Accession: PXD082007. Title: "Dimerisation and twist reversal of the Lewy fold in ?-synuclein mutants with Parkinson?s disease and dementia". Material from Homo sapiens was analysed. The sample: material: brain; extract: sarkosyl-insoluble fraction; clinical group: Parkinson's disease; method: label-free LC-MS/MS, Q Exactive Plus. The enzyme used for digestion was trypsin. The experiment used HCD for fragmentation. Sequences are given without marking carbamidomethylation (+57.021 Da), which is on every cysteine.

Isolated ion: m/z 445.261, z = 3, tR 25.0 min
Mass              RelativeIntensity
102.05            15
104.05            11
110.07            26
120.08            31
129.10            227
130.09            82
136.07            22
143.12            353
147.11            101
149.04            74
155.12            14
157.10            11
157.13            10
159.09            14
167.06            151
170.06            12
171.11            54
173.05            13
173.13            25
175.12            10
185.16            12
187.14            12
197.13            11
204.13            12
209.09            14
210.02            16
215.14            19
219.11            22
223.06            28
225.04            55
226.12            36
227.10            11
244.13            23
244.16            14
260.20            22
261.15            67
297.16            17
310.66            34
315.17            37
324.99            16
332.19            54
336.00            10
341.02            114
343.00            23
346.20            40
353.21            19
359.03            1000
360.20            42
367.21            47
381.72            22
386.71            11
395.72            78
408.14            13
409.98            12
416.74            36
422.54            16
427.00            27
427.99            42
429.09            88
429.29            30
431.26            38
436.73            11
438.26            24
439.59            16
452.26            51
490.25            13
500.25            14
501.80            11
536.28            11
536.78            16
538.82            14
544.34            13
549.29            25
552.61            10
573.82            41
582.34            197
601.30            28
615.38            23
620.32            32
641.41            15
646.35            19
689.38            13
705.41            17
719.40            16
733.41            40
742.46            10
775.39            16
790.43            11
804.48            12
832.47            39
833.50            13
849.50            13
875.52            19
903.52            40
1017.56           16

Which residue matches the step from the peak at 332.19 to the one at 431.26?
gap=99.07; residue=valine (V); residue mass=99.07

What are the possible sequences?
GLSARPHAIVANK (confident)

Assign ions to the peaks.
110.07 imm. H | 129.10 y1-H2O | 130.09 y1-NH3 | 143.12 a2 | 147.11 y1 | 171.11 b2 | 244.13 y2-NH3 | 261.15 y2 | 315.17 y3-NH3 | 332.19 y3 | 360.20 b7++ | 386.71 b8-H2O++ | 395.72 b8++ | 416.74 y8-NH3++ | 431.26 y4 | 439.59 prec-NH3+++ | 452.26 b9++ | 501.80 b10++ | 538.82 y10++ | 544.34 y5 | 573.82 y11-NH3++ | 582.34 b6 | 615.38 y6 | 719.40 b7 | 790.43 b8 | 832.47 y8-NH3 | 849.50 y8 | 875.52 a9 | 903.52 b9

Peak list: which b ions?
b2, b6, b7, b8, b9 and b10.

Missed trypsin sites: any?
No, none.

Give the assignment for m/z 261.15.
The signal at m/z 261.15 is annotated y2: the last 2 residues (NK), charge 1+.

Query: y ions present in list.
y1, y2, y3, y4, y5, y6, y8 and y10.